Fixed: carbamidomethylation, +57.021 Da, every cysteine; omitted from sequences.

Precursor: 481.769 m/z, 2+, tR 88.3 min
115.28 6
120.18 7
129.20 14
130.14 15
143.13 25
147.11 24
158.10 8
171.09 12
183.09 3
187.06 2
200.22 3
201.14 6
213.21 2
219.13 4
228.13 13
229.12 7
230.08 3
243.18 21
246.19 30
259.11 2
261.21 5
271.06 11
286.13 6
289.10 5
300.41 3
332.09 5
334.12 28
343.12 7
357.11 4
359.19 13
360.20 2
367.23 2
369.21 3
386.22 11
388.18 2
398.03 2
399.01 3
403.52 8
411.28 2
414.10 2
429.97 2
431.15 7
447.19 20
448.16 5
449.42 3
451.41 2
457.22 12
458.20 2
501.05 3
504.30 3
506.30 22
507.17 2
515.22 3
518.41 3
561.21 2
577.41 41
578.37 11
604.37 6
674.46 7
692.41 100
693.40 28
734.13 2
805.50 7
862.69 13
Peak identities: 120.18 imm F; 129.20 y1-H2O; 130.14 a2 or y1-NH3; 147.11 y1; 158.10 b2; 228.13 y2-H2O; 243.18 a3; 246.19 y2; 271.06 b3; 359.19 y3; 360.20 y3 M+1; 386.22 b4; 457.22 b5; 458.20 b5 M+1; 506.30 y4; 507.17 y4 M+1; 577.41 y5; 578.37 y5 M+1; 604.37 b6; 674.46 y6-H2O; 692.41 y6; 693.40 y6 M+1; 805.50 y7; 862.69 y8
Leading candidate: [Carbamyl]-GGLDAFLVK [0.90]
Modifications: carbamylation on the N-terminus
Chemical formula: C44H71N11O13
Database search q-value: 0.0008
Protein match: Large ribosomal subunit protein bL28 (rpmB, A9W6T5)
Position in protein: 63-71
Protein's organism: Methylorubrum extorquens

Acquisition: Biological source: Methylorubrum extorquens PA1. Conditions of this sample: strain: PA1; material: bacterial cells. The peptides result from digestion with trypsin. How were the spectra acquired? On Orbitrap Fusion, using HCD. Fragments were measured at unit resolution, so match them within 0.5 m/z.